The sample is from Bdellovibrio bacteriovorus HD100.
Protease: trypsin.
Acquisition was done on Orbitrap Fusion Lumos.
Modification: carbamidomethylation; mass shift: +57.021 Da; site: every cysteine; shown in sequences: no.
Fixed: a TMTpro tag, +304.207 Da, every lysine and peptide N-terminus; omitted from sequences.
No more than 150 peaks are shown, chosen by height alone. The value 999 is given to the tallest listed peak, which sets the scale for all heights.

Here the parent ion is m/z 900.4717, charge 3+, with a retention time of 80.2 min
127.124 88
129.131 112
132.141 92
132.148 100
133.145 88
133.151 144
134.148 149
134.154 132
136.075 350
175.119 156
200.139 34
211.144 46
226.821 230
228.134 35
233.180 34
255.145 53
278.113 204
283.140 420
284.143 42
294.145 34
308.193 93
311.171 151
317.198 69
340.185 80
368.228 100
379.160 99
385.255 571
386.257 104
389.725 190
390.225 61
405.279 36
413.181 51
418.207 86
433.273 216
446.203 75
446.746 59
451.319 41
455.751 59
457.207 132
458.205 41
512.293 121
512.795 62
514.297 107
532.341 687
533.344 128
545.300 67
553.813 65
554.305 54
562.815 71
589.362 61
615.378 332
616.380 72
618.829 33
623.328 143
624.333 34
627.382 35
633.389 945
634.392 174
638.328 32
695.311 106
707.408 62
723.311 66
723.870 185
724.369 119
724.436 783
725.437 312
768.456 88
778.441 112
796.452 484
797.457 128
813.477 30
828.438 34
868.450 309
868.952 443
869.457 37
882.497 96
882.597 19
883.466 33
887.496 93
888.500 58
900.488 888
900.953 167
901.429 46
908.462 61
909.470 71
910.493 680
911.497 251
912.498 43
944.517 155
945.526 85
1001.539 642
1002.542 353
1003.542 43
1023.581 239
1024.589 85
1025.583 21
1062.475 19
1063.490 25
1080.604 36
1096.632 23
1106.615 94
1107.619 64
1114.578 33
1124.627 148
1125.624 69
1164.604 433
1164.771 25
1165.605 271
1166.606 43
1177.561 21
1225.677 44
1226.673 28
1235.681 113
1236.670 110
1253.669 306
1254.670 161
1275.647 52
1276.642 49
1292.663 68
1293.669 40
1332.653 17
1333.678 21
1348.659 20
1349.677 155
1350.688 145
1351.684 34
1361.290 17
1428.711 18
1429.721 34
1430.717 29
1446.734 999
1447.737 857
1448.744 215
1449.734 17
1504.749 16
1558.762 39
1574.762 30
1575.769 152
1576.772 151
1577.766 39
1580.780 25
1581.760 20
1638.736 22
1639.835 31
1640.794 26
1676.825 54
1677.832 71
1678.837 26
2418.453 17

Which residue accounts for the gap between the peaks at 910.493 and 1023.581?
The match is leucine or isoleucine (L/I): gap 113.088, residue mass 113.084.

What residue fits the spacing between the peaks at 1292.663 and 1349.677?
Between the peaks lies a gap of 57.014, matching glycine (G), for which the residue mass is 57.021.

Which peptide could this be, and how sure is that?
GAVTYNLTEPGQYGGYPLEPLR, probability 99%

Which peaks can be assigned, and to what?
175.119 (y_1 +R); 385.255 (y_3 +PL); 514.297 (y_4 +E); 627.382 (y_5 +L); 724.436 (y_6 +P); 887.496 (y_7 +Y); 944.517 (y_8 +G); 1001.539 (y_9 +G); 1164.604 (y_10 +Y); 1292.663 (y_11 +Q); 1349.677 (y_12 +G); 1446.734 (y_13 +P); 723.870 (y_13++); 1575.769 (y_14 +E); 1676.825 (y_15 +T); 433.273 (b_2 +GA); 532.341 (b_3 +V); 633.389 (b_4 +T); 796.452 (b_5 +Y); 910.493 (b_6 +N); 1023.581 (b_7 +L); 1124.627 (b_8 +T); 1253.669 (b_9 +E); 368.228 (y_3-NH3); 707.408 (y_6-NH3); 1332.653 (y_12-NH3); 1429.721 (y_13-NH3); 1558.762 (y_14-NH3); 615.378 (b_4-H2O); 778.441 (b_5-H2O); 1106.615 (b_8-H2O); 405.279 (a_2); 768.456 (a_5); 882.497 (a_6); 1096.632 (a_8); 1225.677 (a_9); 200.139 (internal-NL-CO); 211.144 (internal-PL); 228.134 (internal-NL); 278.113 (internal-YN); 283.140 (internal-PGQ); 340.185 (internal-PLE); 379.160 (internal-TYN); 446.203 (internal-PGQY); 136.075 (immonium Y); 127.124 (reporter); 129.131 (reporter); 132.141 (reporter); 132.148 (reporter); 133.145 (reporter); 133.151 (reporter); 134.148 (reporter); 134.154 (reporter); 284.143 (internal-PGQ isotope); 386.257 (y_3 isotope); 533.344 (b_3 isotope); 616.380 (b_4-H2O isotope); 634.392 (b_4 isotope); 724.369 (y_13++ isotope); 725.437 (y_6 isotope); 797.457 (b_5 isotope); 888.500 (y_7 isotope); 911.497 (b_6 isotope); 912.498 (b_6 2nd isotope); 945.526 (y_8 isotope); 1002.542 (y_9 isotope); 1003.542 (y_9 2nd isotope); 1024.589 (b_7 isotope); 1107.619 (b_8-H2O isotope); 1125.624 (b_8 isotope); 1165.605 (y_10 isotope); 1166.606 (y_10 2nd isotope); 1226.673 (a_9 isotope); 1254.670 (b_9 isotope); 1293.669 (y_11 isotope); 1350.688 (y_12 isotope); 1351.684 (y_12 2nd isotope); 1430.717 (y_13-NH3 isotope); 1447.737 (y_13 isotope); 1448.744 (y_13 2nd isotope); 1576.772 (y_14 isotope); 1577.766 (y_14 2nd isotope); 1677.832 (y_15 isotope); 1678.837 (y_15 2nd isotope)

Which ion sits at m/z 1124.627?
The identity of the m/z 1124.627 peak is b_8: the first 8 residues (GAVTYNLT), charge 1+.

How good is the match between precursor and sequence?
+0.2 ppm, based on a calculated m/z of 900.4715.

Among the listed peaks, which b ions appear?
b2, b3, b4, b5, b6, b7, b8 and b9.